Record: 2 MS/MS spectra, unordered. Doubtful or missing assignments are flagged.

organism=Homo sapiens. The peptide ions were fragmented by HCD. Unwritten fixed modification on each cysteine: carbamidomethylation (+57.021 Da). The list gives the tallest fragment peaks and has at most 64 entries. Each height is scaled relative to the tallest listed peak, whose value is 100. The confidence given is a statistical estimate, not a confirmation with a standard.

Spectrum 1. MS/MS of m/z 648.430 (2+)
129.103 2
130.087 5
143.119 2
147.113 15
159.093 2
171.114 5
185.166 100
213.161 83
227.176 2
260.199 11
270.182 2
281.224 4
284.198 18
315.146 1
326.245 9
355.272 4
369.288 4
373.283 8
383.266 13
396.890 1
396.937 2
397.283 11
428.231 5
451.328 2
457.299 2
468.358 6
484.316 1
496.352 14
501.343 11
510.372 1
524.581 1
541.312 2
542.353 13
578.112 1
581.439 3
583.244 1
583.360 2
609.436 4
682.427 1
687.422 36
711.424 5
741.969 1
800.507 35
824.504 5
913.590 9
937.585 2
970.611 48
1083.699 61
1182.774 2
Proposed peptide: LVLGLLWQIIK
Confidence in the match: 99%
Other candidates: nothing close
Chemical formula: C65H110N14O13 | Backbone bonds with an ion: 10 of 10
What each peak is: 185.166 is a2; 213.161 is b2; 1083.699 is y9; 970.611 is y8; 687.422 is y5; 800.507 is y6; 284.198 is int. LGL; 147.113 is y1; 496.352 is b5; 542.353 is y9++; 383.266 is b4; 501.343 is y4; 260.199 is y2; 397.283 is int. LGLL; 913.590 is y7; 326.245 is b3; 373.283 is y3; 468.358 is a5; 428.231 is int. LWQ; 171.114 is int. LG; 130.087 is y1-NH3; 609.436 is b6; 355.272 is y3-H2O; 581.439 is a6; 1182.774 is y10; 129.103 is y1-H2O; 541.312 is int. LLWQ; 457.299 is y7++; 270.182 is int. VLG; 143.119 is int. LG-CO; 159.093 is imm(W); 227.176 is int. LL; 315.146 is int. WQ; 484.316 is y4-NH3

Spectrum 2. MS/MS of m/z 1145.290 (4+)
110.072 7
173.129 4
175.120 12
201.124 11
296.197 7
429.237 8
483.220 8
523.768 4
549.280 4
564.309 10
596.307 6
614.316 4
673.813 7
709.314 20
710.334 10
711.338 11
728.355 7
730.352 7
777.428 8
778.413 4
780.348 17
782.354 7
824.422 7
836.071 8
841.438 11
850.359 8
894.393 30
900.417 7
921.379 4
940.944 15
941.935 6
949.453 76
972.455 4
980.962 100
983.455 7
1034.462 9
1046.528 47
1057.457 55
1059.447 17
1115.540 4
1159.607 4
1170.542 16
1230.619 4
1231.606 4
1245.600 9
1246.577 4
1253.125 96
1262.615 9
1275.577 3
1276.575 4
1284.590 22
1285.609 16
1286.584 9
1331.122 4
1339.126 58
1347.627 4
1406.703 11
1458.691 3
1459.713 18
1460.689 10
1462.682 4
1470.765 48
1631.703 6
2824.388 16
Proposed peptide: FTKNNQFQALLQYADPVNAHYAKM[Oxidation]ALDGQNIYNACCTLR
Confidence in the match: 60%
Other candidates: nothing close
What each peak is: 1057.457 is y8; 894.393 is y7; 1284.590 is y10; 709.314 is y5; 780.348 is y6; 1170.542 is y9; 175.120 is y1; 110.072 is imm(H); 900.417 is y23+++; 549.280 is y4